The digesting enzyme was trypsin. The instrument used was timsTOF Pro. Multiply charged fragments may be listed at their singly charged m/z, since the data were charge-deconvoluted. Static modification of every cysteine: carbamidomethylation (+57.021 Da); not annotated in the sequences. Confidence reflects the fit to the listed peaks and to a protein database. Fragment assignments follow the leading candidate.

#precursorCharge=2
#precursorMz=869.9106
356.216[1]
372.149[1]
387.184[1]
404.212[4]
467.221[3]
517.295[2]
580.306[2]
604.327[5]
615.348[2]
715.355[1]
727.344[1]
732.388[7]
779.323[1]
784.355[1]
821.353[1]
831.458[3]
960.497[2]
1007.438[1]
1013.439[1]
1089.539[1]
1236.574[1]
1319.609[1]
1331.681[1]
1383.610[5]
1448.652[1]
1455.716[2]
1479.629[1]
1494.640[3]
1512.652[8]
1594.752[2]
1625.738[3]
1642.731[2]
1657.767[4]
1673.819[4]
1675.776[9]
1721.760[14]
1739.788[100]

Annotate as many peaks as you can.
[(1512.65, "y12"), (732.39, "y6"), (604.33, "y5"), (1383.61, "y11"), (404.21, "y3"), (831.46, "y7"), (1494.64, "y12-H2O"), (1625.74, "y13"), (517.30, "y4"), (960.50, "y8"), (356.22, "b3"), (1007.44, "b8"), (387.18, "y3-NH3"), (1236.57, "y10"), (715.36, "y6-NH3"), (1089.54, "y9"), (1448.65, "y12-CH4SO"), (1319.61, "y11-CH4SO"), (779.32, "b6")]

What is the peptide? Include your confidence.
LLEM[+15.9949]M[+15.9949]EEVQSLQEK (0.99)